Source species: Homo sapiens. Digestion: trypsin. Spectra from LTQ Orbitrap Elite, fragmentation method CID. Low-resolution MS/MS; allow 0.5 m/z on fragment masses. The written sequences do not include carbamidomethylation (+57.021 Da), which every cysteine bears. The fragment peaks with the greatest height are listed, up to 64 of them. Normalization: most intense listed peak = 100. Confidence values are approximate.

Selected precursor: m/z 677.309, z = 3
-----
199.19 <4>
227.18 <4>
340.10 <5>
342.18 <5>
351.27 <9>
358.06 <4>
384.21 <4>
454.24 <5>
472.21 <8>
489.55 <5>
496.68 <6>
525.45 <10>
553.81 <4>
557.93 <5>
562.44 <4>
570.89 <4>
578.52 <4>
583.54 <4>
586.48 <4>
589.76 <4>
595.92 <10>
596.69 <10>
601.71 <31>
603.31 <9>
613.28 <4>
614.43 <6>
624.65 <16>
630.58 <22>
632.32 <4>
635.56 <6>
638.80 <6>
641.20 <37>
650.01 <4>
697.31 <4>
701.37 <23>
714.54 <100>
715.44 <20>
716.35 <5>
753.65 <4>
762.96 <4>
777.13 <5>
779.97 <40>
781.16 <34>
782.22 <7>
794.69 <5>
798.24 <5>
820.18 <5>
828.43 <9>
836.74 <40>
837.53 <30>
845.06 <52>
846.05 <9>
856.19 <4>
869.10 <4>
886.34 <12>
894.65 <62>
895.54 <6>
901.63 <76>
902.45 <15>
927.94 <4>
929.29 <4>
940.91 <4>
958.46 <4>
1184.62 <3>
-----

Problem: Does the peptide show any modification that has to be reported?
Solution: Yes, the peptide has formylation on the N-terminus.

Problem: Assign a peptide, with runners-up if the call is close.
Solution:
* (+27.99)-ITDNMFCAGYKPDEGKR [0.85]
* IT(+27.99)DNMFCAGYKPDEGKR [0.05]
These differ only in where the modification sits.

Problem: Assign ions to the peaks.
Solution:
y12++: 714.54
y15++: 894.65
y14++: 836.74
y13++: 779.97
y11++: 641.20
b10++: 601.71
y6: 701.37
y16+++: 630.58
y16-H2O+++ or y16-NH3+++: 624.65
y9++: 525.45
y6++: 351.27
b5: 603.31
b4: 472.21
y8++: 496.68
b3-H2O: 340.10
b4-H2O: 454.24
b3: 358.06

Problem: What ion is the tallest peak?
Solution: Assignment for m/z 714.54: y12++, i.e. the last 12 residues (FCAGYKPDEGKR), charge 2+.

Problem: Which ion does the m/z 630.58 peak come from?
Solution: m/z: 630.58 | Ion: y16+++ | Description: the last 16 residues (TDNMFCAGYKPDEGKR), charge 3+

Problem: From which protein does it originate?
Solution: Prothrombin (F2, P00734), residues 544 to 560.

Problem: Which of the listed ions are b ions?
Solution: b3, b4, b5 and b10.